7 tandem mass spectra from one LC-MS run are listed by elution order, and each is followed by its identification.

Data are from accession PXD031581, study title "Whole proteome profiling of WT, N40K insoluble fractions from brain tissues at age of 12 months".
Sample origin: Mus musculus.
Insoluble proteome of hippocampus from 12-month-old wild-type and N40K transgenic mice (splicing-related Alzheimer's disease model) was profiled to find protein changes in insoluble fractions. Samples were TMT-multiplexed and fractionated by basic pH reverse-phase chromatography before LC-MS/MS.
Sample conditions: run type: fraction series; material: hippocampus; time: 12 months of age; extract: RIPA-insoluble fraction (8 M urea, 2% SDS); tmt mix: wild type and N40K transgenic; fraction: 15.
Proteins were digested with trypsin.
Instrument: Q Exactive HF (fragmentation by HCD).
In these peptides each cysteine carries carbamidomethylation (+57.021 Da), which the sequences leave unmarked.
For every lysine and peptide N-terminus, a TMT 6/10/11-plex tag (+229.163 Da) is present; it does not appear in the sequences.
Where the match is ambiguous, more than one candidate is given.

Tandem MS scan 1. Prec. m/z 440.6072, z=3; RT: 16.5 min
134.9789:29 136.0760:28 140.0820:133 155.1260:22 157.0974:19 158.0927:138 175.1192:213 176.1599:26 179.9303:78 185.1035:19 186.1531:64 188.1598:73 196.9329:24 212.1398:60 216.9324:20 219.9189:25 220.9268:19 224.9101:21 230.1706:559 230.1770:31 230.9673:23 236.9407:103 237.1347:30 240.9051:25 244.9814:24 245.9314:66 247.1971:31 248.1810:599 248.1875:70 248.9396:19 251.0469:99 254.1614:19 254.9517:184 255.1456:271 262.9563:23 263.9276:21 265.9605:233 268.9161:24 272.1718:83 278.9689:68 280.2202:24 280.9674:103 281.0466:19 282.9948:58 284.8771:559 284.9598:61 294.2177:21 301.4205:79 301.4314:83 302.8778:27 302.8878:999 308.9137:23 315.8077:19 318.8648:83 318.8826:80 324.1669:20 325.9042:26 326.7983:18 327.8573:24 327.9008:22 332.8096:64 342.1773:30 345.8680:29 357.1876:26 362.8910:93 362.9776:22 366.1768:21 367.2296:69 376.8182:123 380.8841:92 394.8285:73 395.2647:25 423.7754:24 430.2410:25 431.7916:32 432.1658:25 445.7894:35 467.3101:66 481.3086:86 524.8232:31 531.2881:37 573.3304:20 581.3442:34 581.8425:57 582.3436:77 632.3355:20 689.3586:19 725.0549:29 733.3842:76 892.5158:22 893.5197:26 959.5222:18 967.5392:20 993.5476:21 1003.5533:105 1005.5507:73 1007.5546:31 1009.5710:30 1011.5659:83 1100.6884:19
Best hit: KTTTASPR, probability 0.90
Ion assignments:
| m/z | ion |
|---|---|
| 230.1706 | intact tag |
| 255.1456 | y2-17 |
| 175.1192 | y1 |
| 158.0927 | y1-17 |
| 481.3086 | b5^2 |
| 272.1718 | y2 |
| 733.3842 | y7 |
| 531.2881 | y5 |
| 445.7894 | b4^2 |
| 524.8232 | b6^2 |
| 342.1773 | y3-17 |
| 430.2410 | y4 |
| 395.2647 | b3^2 |
| 294.2177 | b1^2 |
| 632.3355 | y6 |
| 254.1614 | y2-18 |

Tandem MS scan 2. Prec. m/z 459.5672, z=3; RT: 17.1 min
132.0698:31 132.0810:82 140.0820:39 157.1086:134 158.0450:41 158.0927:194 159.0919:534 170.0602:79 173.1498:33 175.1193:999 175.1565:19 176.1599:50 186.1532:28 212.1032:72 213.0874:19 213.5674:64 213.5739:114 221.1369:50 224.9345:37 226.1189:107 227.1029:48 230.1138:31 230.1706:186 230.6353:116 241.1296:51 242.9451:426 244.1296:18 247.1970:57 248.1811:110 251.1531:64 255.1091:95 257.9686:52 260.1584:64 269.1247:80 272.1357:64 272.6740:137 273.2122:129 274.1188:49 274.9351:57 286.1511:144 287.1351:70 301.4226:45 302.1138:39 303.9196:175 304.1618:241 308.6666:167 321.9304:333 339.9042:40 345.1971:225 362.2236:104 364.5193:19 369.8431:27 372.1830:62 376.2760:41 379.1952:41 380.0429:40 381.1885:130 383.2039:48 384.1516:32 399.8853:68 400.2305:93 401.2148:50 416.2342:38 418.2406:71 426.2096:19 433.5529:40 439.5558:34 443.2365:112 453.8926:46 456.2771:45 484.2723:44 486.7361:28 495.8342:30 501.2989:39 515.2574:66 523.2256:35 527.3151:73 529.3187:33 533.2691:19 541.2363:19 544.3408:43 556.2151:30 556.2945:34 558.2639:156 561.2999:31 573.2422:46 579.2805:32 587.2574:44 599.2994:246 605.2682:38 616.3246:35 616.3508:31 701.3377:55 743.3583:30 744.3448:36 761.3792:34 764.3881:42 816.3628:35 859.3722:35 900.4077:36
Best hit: DRDWDRER, probability 0.98
Ion assignments:
| m/z | ion |
|---|---|
| 175.1193 | y1 |
| 159.0919 | immonium W |
| 599.2994 | b3-17 |
| 304.1618 | y2 |
| 345.1971 | b1 |
| 158.0927 | y1-17 |
| 230.1706 | intact tag |
| 308.6666 | b3^2 |
| 558.2639 | y4-17 |
| 286.1511 | y2-18 |
| 157.1086 | y1-18 |
| 381.1885 | y5^2 |
| 230.6353 | y3^2 |
| 443.2365 | y3-17 |
| 287.1351 | y2-17 |
| 272.1357 | internal RD |
| 251.1531 | b2^2 |
| 372.1830 | y5-18^2 |
| 274.1188 | internal DW-28 |
| 573.2422 | internal RDWD |
| 453.8926 | precursor-17^3 |
| 484.2723 | b2-17 |
| 587.2574 | internal WDRE |
| 501.2989 | b2 |
| 302.1138 | internal DW |
| 900.4077 | b5-17 |
| 744.3448 | y5-17 |
| 859.3722 | y6-17 |
| 616.3246 | b3 |
| 743.3583 | y5-18 |

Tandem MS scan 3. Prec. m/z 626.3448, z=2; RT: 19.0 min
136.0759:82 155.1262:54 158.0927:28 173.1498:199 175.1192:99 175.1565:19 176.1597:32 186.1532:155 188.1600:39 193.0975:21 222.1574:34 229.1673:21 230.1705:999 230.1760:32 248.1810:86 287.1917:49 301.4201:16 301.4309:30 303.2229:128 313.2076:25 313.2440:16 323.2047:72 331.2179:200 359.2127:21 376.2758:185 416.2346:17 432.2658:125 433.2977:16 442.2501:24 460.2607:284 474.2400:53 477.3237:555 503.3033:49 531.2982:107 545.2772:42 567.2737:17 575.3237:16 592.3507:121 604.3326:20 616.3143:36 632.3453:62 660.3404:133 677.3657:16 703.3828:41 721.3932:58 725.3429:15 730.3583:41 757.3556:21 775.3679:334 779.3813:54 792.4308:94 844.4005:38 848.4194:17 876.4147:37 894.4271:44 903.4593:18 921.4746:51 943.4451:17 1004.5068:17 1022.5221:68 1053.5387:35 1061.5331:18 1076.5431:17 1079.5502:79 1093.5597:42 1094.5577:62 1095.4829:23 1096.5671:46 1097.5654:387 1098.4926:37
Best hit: TEAEDTK, probability 0.99
Ion assignments:
| m/z | ion |
|---|---|
| 230.1705 | intact tag |
| 477.3237 | y2 |
| 775.3679 | b5 |
| 460.2607 | b2 |
| 331.2179 | b1 |
| 376.2758 | y1 |
| 660.3404 | b4 |
| 303.2229 | a1 |
| 432.2658 | a2 |
| 592.3507 | y3 |
| 531.2982 | b3 |
| 792.4308 | y5 |
| 632.3453 | a4 |
| 721.3932 | y4 |
| 921.4746 | y6 |
| 503.3033 | a3 |
| 703.3828 | y4-18 |
| 876.4147 | b6 |
| 442.2501 | b2-18 |
| 757.3556 | b5-18 |
| 903.4593 | y6-18 |
| 848.4194 | a6 |
| 575.3237 | y3-17 |

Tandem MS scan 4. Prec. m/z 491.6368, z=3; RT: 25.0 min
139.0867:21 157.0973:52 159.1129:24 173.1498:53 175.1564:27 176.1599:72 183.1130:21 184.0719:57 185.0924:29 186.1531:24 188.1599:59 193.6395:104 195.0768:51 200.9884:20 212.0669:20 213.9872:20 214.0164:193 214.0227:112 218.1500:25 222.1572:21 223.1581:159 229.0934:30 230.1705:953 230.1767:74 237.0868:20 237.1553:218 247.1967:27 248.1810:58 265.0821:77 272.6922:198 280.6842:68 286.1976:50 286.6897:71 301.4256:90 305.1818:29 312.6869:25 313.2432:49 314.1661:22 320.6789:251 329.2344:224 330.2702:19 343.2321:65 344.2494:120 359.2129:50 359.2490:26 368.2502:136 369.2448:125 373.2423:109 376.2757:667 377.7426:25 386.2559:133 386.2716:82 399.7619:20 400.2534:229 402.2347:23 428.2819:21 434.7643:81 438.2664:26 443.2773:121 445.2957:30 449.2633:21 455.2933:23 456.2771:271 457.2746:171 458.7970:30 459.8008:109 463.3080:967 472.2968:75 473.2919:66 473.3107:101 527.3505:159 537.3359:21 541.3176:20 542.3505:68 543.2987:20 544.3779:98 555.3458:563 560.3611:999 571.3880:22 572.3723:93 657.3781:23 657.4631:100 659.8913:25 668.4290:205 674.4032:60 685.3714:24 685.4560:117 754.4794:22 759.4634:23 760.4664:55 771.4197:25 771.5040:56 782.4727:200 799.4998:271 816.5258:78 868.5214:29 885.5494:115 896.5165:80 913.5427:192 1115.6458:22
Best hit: RSVLNNPSK, probability 0.99
Ion assignments:
| m/z | ion |
|---|---|
| 560.3611 | y3 |
| 463.3080 | y2 |
| 230.1705 | intact tag |
| 376.2757 | y1 |
| 555.3458 | b3-17 |
| 456.2771 | b2-17 |
| 799.4998 | b5 |
| 400.2534 | b5^2 |
| 237.1553 | b2^2 |
| 668.4290 | b4-17 |
| 782.4727 | b5-17 |
| 913.5427 | b6 |
| 457.2746 | b6^2 |
| 685.4560 | b4 |
| 885.5494 | a6 |
| 193.6395 | b1^2 |
| 657.4631 | a4 |
| 544.3779 | a3 |
| 572.3723 | b3 |
| 386.2716 | b1 |
| 896.5165 | b6-17 |
| 286.6897 | b3^2 |
| 280.6842 | y3^2 |
| 542.3505 | y3-18 |
| 343.2321 | b4^2 |
| 674.4032 | y4 |
| 771.5040 | a5 |
| 157.0973 | internal PS-28 |
| 229.0934 | internal NN |
| 445.2957 | y2-18 |
| 185.0924 | internal PS |
| 359.2490 | y1-17 |
| 771.4197 | y5-17 |
| 455.2933 | b2-18 |
| 657.3781 | y4-17 |

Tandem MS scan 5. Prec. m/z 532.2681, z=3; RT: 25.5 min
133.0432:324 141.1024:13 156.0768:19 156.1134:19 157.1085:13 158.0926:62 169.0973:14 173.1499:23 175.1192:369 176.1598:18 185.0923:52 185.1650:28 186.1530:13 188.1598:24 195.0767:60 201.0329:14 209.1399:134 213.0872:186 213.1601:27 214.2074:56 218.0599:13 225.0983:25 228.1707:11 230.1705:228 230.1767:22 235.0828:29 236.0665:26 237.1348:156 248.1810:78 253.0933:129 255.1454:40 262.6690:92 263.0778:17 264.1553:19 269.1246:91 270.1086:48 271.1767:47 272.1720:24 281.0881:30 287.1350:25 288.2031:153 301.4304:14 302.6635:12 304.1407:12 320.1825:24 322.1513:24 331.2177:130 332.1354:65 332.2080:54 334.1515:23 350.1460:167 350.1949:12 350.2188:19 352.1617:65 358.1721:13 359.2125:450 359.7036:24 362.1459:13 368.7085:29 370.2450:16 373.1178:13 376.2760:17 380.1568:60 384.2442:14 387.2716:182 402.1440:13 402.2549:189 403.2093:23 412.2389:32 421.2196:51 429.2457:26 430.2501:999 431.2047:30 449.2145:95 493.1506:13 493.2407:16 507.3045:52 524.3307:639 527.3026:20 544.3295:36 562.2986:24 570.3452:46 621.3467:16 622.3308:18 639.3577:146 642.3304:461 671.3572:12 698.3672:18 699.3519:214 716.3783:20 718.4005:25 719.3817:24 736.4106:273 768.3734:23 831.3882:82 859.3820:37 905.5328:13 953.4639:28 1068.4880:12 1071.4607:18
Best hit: EAPDGCPDHVLR, probability 0.99
Ion assignments:
| m/z | ion |
|---|---|
| 430.2501 | b2 |
| 524.3307 | y4 |
| 642.3304 | b4 |
| 359.2125 | b1 |
| 175.1192 | y1 |
| 133.0432 | immonium C(cam) |
| 736.4106 | y6 |
| 230.1705 | intact tag |
| 699.3519 | b5 |
| 402.2549 | a2 |
| 213.0872 | internal PD |
| 387.2716 | y3 |
| 350.1460 | internal PDH |
| 237.1348 | internal HV |
| 288.2031 | y2 |
| 639.3577 | y5 |
| 209.1399 | internal HV-28 |
| 331.2177 | a1 |
| 253.0933 | internal DH |
| 449.2145 | internal PDHV |
| 262.6690 | y4^2 |
| 831.3882 | a6 |
| 352.1617 | internal DHV |
| 158.0926 | y1-17 |
| 185.0923 | internal PD-28 |
| 507.3045 | y4-17 |
| 270.1086 | internal PDG |
| 271.1767 | y2-17 |
| 859.3820 | b6 |
| 412.2389 | b2-18 |
| 368.7085 | y6^2 |
| 185.1650 | internal VL-28 |
| 953.4639 | y8 |
| 213.1601 | internal VL |
| 718.4005 | y6-18 |
| 225.0983 | internal DH-28 |
| 320.1825 | y5^2 |
| 562.2986 | internal PDHVL |
| 719.3817 | y6-17 |
| 359.7036 | y6-18^2 |
| 527.3026 | b3 |
| 350.2188 | internal HVL |
| 622.3308 | y5-17 |
| 1071.4607 | b8 |
| 621.3467 | y5-18 |
| 370.2450 | y3-17 |
| 169.0973 | internal AP |
| 373.1178 | internal CPD |
| 157.1085 | y1-18 |
| 218.0599 | internal GC |
| 141.1024 | internal AP-28 |
| 671.3572 | a5 |
| 1068.4880 | y9 |

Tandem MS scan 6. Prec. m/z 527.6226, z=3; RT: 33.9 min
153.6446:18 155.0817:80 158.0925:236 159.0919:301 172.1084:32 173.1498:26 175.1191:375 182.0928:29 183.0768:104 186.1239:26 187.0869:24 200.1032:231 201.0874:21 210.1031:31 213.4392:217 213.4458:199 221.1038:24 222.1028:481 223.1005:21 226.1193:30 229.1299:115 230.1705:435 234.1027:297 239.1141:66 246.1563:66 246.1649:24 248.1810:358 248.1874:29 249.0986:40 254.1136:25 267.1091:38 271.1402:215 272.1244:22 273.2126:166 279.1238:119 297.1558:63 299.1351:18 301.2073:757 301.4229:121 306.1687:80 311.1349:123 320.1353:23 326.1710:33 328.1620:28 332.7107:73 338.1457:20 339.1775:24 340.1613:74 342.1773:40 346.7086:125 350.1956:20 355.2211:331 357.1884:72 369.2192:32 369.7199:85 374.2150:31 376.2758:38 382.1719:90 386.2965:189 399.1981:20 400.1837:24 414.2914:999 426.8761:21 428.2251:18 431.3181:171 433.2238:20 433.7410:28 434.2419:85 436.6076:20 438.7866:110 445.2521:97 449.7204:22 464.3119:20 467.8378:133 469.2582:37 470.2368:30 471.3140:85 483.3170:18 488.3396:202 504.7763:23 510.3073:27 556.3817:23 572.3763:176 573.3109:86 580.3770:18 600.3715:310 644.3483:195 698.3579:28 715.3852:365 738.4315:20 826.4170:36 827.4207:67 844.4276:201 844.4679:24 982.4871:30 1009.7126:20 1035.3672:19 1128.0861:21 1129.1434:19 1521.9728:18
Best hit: ALWHEAAQAQAR, probability 0.99
Ion assignments:
| m/z | ion |
|---|---|
| 414.2914 | b2 |
| 301.2073 | b1 |
| 230.1705 | intact tag |
| 175.1191 | y1 |
| 715.3852 | y7 |
| 600.3715 | b3 |
| 159.0919 | immonium W |
| 158.0925 | y1-17 |
| 200.1032 | internal AQ |
| 271.1402 | internal AAQ |
| 844.4276 | y8 |
| 644.3483 | y6 |
| 386.2965 | a2 |
| 572.3763 | a3 |
| 273.2126 | a1 |
| 229.1299 | y2-17 |
| 183.0768 | internal EA-18 |
| 445.2521 | y4 |
| 573.3109 | y5 |
| 357.1884 | y3-17 |
| 239.1141 | internal HE-28 |
| 246.1563 | y2 |
| 249.0986 | internal HE-18 |
| 342.1773 | internal AAQA |
| 267.1091 | internal HE |
| 469.2582 | b6^2 |
| 826.4170 | y8-18 |
| 172.1084 | internal AQ-28 |
| 369.2192 | b4^2 |
| 374.2150 | y3 |
| 433.7410 | b5^2 |
| 698.3579 | y7-17 |
| 328.1620 | internal QAQ |
| 254.1136 | internal EAA-18 |
| 400.1837 | internal EAAQ |
| 320.1353 | internal HEA-18 |
| 504.7763 | b7^2 |
| 272.1244 | internal EAA |
| 201.0874 | internal EA |
| 338.1457 | internal HEA |
| 399.1981 | internal AQAQ |
| 428.2251 | y4-17 |

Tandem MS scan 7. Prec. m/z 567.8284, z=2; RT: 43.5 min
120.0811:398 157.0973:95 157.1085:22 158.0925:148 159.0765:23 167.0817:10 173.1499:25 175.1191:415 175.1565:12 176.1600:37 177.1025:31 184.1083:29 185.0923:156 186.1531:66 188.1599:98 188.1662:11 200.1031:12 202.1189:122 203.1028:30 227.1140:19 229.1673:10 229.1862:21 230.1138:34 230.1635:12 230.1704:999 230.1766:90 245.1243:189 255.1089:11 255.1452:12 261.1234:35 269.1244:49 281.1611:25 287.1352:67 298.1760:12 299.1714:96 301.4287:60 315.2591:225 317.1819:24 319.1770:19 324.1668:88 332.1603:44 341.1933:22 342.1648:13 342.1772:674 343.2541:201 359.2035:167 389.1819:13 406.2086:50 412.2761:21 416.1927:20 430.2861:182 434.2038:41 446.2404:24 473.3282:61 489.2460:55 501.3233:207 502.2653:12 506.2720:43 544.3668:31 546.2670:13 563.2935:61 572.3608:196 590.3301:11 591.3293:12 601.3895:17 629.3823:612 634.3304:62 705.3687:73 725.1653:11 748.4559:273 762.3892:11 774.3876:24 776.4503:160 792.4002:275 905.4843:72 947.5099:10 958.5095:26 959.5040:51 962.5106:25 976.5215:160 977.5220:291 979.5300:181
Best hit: ISAAGFPSR, probability 0.99
Ion assignments:
| m/z | ion |
|---|---|
| 230.1704 | intact tag |
| 342.1772 | y3-17 |
| 629.3823 | b5 |
| 175.1191 | y1 |
| 120.0811 | immonium F |
| 792.4002 | y8 |
| 748.4559 | a6 |
| 315.2591 | a1 |
| 501.3233 | b3 |
| 343.2541 | b1 |
| 572.3608 | b4 |
| 245.1243 | y2-17 |
| 430.2861 | b2 |
| 359.2035 | y3 |
| 776.4503 | b6 |
| 185.0923 | internal PS |
| 158.0925 | y1-17 |
| 157.0973 | internal PS-28 |
| 705.3687 | y7 |
| 287.1352 | internal SAAG |
| 634.3304 | y6 |
| 563.2935 | y5 |
| 473.3282 | a3 |
| 489.2460 | y4-17 |
| 332.1603 | internal FPS |
| 506.2720 | y4 |
| 230.1138 | internal SAA |
| 544.3668 | a4 |
| 774.3876 | y8-18 |
| 159.0765 | internal SA |
| 341.1933 | y3-18 |
| 157.1085 | y1-18 |
| 412.2761 | b2-18 |
| 601.3895 | a5 |
| 389.1819 | internal GFPS |
| 546.2670 | y5-17 |
| 200.1031 | internal AAG |
| 167.0817 | internal PS-18 |